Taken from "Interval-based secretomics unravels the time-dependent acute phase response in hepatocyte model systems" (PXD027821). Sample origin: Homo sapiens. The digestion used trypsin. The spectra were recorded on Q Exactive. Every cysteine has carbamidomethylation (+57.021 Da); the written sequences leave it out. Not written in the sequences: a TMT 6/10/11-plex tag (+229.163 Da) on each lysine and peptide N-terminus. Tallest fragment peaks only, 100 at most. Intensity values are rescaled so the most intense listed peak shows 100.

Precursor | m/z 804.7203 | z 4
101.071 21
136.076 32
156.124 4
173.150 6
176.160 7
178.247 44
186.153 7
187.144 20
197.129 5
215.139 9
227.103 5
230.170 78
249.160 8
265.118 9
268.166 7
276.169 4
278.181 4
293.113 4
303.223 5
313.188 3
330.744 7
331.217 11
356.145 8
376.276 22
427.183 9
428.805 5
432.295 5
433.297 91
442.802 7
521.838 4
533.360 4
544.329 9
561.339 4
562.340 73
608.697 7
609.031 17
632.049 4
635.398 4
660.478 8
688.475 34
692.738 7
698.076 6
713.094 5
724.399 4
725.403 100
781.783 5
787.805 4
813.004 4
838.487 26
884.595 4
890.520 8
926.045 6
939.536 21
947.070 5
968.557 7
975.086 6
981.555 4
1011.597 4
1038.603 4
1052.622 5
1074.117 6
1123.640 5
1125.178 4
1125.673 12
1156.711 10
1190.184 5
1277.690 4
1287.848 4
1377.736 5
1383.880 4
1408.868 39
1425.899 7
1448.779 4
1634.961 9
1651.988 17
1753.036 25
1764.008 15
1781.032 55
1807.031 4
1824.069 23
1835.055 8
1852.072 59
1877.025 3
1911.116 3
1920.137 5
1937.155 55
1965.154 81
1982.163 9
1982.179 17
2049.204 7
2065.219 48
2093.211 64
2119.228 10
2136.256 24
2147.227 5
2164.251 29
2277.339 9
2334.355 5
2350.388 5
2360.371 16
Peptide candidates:
* TKPVTGNLRPEEALQALTIYEGK [very high]
Mass error: -0.4 ppm
Share of listed intensity explained: 79%
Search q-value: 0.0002
From protein: Cytoplasmic dynein 1 heavy chain 1 (DYNC1H1, Q14204)
Location: 1264-1286
What each peak is: 101.071: immonium Q | 136.076: immonium Y | 187.144: internal LT-CO | 197.129: internal PV | 215.139: internal LT | 227.103: internal PE | 230.170: cleaved tag | 265.118: internal YE-CO | 293.113: internal YE | 303.223: a1 | 313.188: internal ALQ | 331.217: b1 | 356.145: internal PEE | 376.276: y1 | 427.183: internal PEEA | 433.297: y2 | 442.802: b4++ | 521.838: b6++ | 544.329: y3-H2O | 562.340: y3 | 635.398: b8++ | 660.478: a2 | 688.475: b2 | 725.403: y4 | 838.487: y5 | 884.595: b4 | 939.536: y6 | 1038.603: b15-NH3++ | 1052.622: y7 | 1074.117: b16-NH3++ | 1156.711: b7 | 1408.868: b9-NH3 | 1425.899: b9 | 1634.961: b11-NH3 | 1651.988: b11 | 1753.036: a12 | 1764.008: b12-NH3 | 1781.032: b12 | 1824.069: a13 | 1835.055: b13-NH3 | 1852.072: b13 | 1937.155: a14 | 1965.154: b14 | 2065.219: a15 | 2093.211: b15 | 2136.256: a16 | 2147.227: b16-NH3 | 2164.251: b16 | 2277.339: b17 | 2360.371: b18-H2O